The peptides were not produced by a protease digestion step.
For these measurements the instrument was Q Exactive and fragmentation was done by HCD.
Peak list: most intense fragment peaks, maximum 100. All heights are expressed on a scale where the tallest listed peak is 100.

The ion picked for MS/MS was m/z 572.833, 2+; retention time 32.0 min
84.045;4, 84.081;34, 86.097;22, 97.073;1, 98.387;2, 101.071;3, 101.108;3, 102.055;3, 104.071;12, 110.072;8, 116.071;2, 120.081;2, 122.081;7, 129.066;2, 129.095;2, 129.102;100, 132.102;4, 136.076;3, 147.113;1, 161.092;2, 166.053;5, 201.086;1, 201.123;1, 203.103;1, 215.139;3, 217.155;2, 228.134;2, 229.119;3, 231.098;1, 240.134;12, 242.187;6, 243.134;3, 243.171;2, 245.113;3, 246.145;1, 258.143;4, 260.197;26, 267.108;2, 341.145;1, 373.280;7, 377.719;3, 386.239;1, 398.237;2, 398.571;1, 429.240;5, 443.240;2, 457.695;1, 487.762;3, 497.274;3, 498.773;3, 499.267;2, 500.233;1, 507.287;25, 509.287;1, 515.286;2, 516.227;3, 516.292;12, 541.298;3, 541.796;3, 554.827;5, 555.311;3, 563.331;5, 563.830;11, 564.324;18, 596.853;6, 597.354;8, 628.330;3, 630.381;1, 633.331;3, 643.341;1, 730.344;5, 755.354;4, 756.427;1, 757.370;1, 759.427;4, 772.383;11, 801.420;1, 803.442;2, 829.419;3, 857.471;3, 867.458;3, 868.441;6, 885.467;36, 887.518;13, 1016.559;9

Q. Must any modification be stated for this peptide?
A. No, nothing to report.

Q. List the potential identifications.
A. KEKEQEIKL
Probability: 99%
Other possibilities: none close

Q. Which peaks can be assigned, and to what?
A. immonium E-H2O = 84.045, immonium K-NH3 = 84.081, immonium L/I = 86.097, immonium Q = 101.071, a(1) = 101.108, immonium E = 102.055, y(1) = 132.102, internal EI-CO = 215.139, b(2)-H2O = 240.134, y(2)-H2O = 242.187, internal EI = 243.134, y(2)-NH3 = 243.171, b(2) = 258.143, y(2) = 260.197, y(3) = 373.280, b(3) = 386.239, b(7)++ = 443.240, b(4)-H2O = 497.274, b(8)-NH3++ = 498.773, internal EQEI = 500.233, b(8)++ = 507.287, b(4) = 515.286, prec-H2O++ = 563.830, prec-NH3++ = 564.324, y(5) = 630.381, b(5) = 643.341, b(6)-NH3 = 755.354, y(6) = 759.427, b(6) = 772.383, a(7) = 857.471, b(7)-H2O = 867.458, b(7)-NH3 = 868.441, b(7) = 885.467, y(7) = 887.518, y(8) = 1016.559

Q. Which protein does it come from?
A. Probable E3 ubiquitin-protein ligase HERC1 (HERC1, Q15751), residues 2007 to 2015.

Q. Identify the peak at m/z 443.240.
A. m/z 443.240 corresponds to b(7)++, i.e. the first 7 residues (KEKEQEI), charge 2+.

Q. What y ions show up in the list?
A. y1, y2, y3, y5, y6, y7 and y8.